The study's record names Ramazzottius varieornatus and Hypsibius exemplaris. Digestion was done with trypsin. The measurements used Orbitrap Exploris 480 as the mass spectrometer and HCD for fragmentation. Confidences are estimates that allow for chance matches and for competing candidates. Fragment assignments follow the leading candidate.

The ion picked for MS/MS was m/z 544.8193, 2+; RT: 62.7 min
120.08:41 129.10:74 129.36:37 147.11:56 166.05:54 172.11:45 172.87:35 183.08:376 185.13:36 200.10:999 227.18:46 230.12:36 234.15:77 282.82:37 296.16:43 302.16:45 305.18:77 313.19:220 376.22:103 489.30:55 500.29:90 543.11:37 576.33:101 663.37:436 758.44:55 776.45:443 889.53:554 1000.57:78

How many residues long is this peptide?
Length: 11 residues.

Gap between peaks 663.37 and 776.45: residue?
Observed 113.08, residue mass 113.08, matched to leucine or isoleucine (L/I).

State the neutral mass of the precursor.
It comes to 1087.624 Da, via (m/z − 1.00728) × 2.

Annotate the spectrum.
y1-H2O 129.10, y1 147.11, a2 172.11, b2-NH3 183.08, LA internal 185.13, b2 200.10, LL internal 227.18, y2 234.15, b3-NH3 296.16, y3 305.18, b3 313.19, y4 376.22, y5 489.30, y10-H2O^2 500.29, y6 576.33, y7 663.37, y8-H2O 758.44, y8 776.45, y9 889.53, y10-NH3 1000.57

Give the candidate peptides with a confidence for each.
AQLLSSLAASK (almost certain, 99%)

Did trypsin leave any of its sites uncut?
Missed cleavages: none.

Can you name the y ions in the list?
y1, y2, y3, y4, y5, y6, y7, y8 and y9.

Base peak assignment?
The signal at m/z 200.10 corresponds to b2, namely the first 2 residues (AQ), charge 1+.

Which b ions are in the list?
b2 and b3.